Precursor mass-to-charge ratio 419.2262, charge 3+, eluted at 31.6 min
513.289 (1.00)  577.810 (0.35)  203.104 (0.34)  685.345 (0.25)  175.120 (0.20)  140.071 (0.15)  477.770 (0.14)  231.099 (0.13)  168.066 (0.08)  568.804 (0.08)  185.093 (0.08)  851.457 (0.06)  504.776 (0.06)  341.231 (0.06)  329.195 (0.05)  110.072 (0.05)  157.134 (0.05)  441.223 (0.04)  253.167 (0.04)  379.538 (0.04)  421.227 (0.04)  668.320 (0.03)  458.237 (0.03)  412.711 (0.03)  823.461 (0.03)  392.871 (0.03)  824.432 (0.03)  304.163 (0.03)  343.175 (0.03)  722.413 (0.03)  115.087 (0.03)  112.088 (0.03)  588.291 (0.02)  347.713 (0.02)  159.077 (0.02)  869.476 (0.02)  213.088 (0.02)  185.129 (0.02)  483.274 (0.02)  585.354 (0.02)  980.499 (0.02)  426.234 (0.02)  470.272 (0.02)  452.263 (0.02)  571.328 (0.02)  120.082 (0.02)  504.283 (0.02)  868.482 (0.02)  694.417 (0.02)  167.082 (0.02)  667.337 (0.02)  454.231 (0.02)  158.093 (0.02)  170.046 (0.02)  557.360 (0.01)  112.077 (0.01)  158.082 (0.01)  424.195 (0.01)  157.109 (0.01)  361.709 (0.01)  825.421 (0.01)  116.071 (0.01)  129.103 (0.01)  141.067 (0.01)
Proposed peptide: TEALRPFHER
Match probability: 0.99
Other contenders: nothing close
Modifications: none
Chemical formula: C55H86N18O16
Calculated monoisotopic mass: 1254.6469 Da
Precursor mass error: +7.8 ppm
Share of listed intensity explained: 75%
Source protein: Dedicator of cytokinesis protein 1 (DOCK1, Q14185)
Annotated peaks:
- immonium H, 110.072
- immonium R-NH3, 112.088
- immonium F, 120.082
- y1-H2O, 157.109
- int AL-CO, 157.134
- y1-NH3, 158.093
- y1, 175.120
- int AL, 185.129
- a2, 203.104
- b2-H2O, 213.088
- b2, 231.099
- y2, 304.163
- int ALR, 341.231
- y5++, 343.175
- y6-NH3++, 412.711
- y6++, 421.227
- y3-NH3, 424.195
- y3, 441.223
- int EALR, 470.272
- y7++, 477.770
- y8-H2O++, 504.283
- y8-NH3++, 504.776
- y8++, 513.289
- y9-H2O++, 568.804
- b5, 571.328
- y9++, 577.810
- y4, 588.291
- y5-H2O, 667.337
- y5-NH3, 668.320
- y5, 685.345

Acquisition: Sample from Homo sapiens. Fragmentation = HCD.